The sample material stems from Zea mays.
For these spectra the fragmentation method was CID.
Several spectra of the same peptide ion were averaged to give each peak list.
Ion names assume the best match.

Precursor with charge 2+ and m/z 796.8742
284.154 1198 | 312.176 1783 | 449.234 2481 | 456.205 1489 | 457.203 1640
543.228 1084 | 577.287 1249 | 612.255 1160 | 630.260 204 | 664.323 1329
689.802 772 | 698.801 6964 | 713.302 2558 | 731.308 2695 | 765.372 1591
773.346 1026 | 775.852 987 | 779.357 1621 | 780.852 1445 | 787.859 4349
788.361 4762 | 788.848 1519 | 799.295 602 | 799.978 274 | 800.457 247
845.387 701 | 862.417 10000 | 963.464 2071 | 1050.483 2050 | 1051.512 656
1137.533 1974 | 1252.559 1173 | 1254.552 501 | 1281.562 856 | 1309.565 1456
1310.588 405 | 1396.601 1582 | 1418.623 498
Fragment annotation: y2 +HR at 312.176, y3 +H at 449.234, y4 +Q at 577.287, y5 +S at 664.323, y6 +T at 765.372, y7 +P at 862.417, y8 +T at 963.464, y9 +S at 1050.483, y10 +S at 1137.533, y11 +D at 1252.559, y12 +G at 1309.565, y13 +S at 1396.601, y13 2+ at 698.801, b3 +PVS at 284.154, b5 +GD at 456.205, b6 +S at 543.228, b7 +S at 630.260, b8 +T at 731.308, b13 at 1281.562, b14 +H at 1418.623, y7-NH3 at 845.387, y13-H2O 2+ at 689.802, b7-H2O at 612.255, b8-H2O at 713.302, p-H2O 2+ at 787.859, p-NH3 2+ at 788.361, y12 M+1 at 1310.588
Potential peptides: {"PVSGDSSTPTSQHHR": "99%"}
Modified residues: none | Share of listed intensity explained: 85% | Bond coverage: 13 of 14 | Protein: L-lactate dehydrogenase (P29038) | Position in protein: 24-38 | Residues whose order the peaks leave open: P1-V2